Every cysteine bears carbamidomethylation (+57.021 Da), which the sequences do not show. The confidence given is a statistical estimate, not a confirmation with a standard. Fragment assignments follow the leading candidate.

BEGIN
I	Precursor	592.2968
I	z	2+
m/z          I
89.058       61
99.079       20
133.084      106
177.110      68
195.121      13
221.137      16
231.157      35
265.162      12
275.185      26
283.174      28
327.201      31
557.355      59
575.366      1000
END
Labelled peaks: no ion series assigned
Proposed peptide: HEVSLEGQER
Est. probability: 60%
Measured neutral mass: 1182.579 Da

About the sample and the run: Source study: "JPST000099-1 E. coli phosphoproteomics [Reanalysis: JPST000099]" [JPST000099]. Species of origin: Escherichia coli. Sample details: extract: phosphopeptide enrichment. Proteins were digested with trypsin. Measured on TripleTOF 5600.